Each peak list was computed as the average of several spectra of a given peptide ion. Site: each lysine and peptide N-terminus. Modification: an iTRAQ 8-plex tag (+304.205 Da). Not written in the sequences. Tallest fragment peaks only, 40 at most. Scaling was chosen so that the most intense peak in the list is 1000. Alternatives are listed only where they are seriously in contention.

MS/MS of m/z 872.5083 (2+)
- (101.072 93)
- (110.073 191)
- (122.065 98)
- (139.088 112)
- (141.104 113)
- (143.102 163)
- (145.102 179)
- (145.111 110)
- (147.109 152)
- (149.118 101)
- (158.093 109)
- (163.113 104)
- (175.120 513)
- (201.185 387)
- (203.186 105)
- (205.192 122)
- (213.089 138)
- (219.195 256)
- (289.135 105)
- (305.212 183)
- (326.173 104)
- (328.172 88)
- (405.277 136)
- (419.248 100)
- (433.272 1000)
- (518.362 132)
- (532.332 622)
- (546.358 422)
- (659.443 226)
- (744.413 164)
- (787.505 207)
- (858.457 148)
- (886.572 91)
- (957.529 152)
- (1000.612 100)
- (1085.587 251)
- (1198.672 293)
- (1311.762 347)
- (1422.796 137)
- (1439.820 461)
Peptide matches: {"QLIQVNPDILMR": "secure"}
Mods: only the fixed ones; Theoretical neutral mass: 1743.0020 Da; Intensity explained: 66%; Species: Escherichia coli; Stretches of unproven order: P7-D8, L10-M11
Peak labels: 175.120 = y1; 419.248 = y3; 532.332 = y4; 744.413 = y6; 858.457 = y7; 957.529 = y8; 1085.587 = y9; 1198.672 = y10; 1311.762 = y11; 433.272 = b1; 546.358 = b2; 659.443 = b3; 787.505 = b4; 886.572 = b5; 1000.612 = b6; 158.093 = y1-17; 289.135 = y2-17; 405.277 = a1; 518.362 = a2; 213.089 = int PD; 326.173 = int PDI; 101.072 = imm Q; 305.212 = cleaved tag

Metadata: Origin (species): Escherichia coli. Note that fragmentation was by HCD.